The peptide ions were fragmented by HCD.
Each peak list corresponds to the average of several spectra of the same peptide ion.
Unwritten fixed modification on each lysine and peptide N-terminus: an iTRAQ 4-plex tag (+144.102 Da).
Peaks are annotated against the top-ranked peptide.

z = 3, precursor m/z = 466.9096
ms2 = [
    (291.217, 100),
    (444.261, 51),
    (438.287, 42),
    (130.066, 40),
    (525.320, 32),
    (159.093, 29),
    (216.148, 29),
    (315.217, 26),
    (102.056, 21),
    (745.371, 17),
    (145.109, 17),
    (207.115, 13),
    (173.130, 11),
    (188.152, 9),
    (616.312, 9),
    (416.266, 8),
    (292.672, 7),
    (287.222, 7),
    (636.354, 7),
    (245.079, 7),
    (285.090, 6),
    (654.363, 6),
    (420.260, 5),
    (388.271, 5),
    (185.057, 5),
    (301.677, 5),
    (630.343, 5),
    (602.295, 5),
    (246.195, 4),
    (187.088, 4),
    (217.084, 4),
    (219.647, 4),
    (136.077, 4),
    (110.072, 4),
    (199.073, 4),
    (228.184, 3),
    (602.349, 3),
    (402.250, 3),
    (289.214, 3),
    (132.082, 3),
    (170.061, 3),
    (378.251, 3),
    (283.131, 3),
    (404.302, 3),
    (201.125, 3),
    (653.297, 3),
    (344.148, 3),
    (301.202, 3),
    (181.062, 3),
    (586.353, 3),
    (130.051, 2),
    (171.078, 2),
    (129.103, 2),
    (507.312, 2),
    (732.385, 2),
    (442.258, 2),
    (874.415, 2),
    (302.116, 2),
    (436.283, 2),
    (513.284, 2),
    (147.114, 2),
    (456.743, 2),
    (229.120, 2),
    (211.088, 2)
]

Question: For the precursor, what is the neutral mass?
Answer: Mass (neutral) 1397.707 Da, computed as (m/z − 1.00728) × 3.

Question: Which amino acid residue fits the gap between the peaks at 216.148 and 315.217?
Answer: Observed difference: 99.069. Matching residue: valine (V). Residue mass: 99.068.

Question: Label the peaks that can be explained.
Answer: Imm-E 102.056, cleaved tag 145.109, Imm-W 159.093, a1+ 188.152, int(ES-H2O) 199.073, int(VE-CO) 201.125, b1+ 216.148, int(ES) 217.084, y2++ 219.647, int(VE) 229.120, int(DE) 245.079, a2+ 287.222, y1+ 291.217, int(WD) 302.116, b2+ 315.217, a3+ 416.266, y2+ 438.287, b3+ 444.261, y3-H2O+ 507.312, y3+ 525.320, a4+ 602.349, b4+ 630.343, y4-H2O+ 636.354, y4+ 654.363, b5+ 745.371, b6+ 874.415

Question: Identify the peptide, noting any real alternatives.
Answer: AVEWDESFK
Conf.: firm

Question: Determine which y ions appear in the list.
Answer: y1, y2, y3 and y4.